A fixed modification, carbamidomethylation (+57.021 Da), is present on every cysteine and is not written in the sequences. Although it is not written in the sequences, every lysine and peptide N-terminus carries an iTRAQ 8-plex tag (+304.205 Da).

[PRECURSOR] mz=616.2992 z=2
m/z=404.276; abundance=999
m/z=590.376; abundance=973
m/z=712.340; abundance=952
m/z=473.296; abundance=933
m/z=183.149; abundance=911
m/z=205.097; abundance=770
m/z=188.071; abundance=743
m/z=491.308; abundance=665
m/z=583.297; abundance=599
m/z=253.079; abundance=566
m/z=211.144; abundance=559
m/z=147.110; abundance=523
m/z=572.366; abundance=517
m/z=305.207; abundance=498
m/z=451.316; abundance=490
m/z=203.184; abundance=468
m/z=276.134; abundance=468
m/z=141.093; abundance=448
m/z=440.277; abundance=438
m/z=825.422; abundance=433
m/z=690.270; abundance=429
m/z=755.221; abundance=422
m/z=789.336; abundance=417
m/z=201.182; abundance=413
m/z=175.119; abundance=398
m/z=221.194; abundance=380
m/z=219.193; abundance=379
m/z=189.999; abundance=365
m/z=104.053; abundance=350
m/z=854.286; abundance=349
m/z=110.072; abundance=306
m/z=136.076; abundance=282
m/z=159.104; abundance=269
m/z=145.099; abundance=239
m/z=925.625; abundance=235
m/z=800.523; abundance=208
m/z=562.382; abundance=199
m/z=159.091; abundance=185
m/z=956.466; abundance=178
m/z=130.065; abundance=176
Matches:
* YDEIMAW | 98%
Chemical formula: C50[13C]7H82N11[15N]O16S | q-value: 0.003 | Organism: Penaeus vannamei | Specificity: one end was not made by the enzyme
Peak assignments:
712.340  b3
205.097  y1
583.297  b2
276.134  y2
440.277  a1
825.422  b4
104.053  immonium M
136.076  immonium Y
159.091  immonium W
956.466  b5

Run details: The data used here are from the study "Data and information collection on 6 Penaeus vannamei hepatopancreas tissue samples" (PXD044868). The sample analysed here came from Penaeus vannamei. Conditions of this sample: material: hepatopancreas; treatment: white spot syndrome virus infection; time: 12 h post infection. Proteins were proteolysed with trypsin. The instrument was Q Exactive HF.